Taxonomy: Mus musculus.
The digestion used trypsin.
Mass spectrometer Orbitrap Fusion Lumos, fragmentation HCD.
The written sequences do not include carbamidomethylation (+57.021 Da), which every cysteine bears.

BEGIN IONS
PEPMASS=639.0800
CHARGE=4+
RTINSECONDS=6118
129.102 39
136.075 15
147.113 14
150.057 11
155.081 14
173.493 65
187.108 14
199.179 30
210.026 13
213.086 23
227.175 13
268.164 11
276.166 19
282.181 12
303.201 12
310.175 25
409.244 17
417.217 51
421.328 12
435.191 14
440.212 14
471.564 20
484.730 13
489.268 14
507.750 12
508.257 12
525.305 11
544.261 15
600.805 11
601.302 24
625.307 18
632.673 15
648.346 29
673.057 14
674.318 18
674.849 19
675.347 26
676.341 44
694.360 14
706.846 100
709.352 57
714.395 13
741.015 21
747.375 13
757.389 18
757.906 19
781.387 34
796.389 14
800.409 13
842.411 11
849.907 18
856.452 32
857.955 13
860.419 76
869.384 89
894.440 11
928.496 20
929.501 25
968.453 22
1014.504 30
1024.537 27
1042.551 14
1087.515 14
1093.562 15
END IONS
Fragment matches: y13²⁺ (706.846) | y1-H2O (129.102) | b10 (856.452) | b12-H2O (1024.537) | y13-CH4SO²⁺ isotope (675.347) | y13³⁺ (471.564) | y13-CH4SO²⁺ (674.849) | y6 (674.318) | y10²⁺ (544.261) | y10 (1087.515) | y1 (147.113) | b12 (1042.551) | y8-CH4SO (796.389) | y14-H2O²⁺ (747.375) | b3-NH3 (268.164) | y11²⁺ (600.805)
Candidates, best first:
#1 VKGGVDVSGGVSVPDINLGEGHM(ox)SVK (confidence 90%)
Theoretical neutral mass: 2552.2905 Da; Precursor mass error: +0.2 ppm; Intensity explained: 26%; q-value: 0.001; From protein: AHNAK nucleoprotein (Ahnak, E9Q616); Protein's organism: Mus musculus; Measured neutral mass: 2552.291 Da; Residues whose order the peaks leave open: V1-G10, V11-S12, P14-D15, N17-E20, G21-V25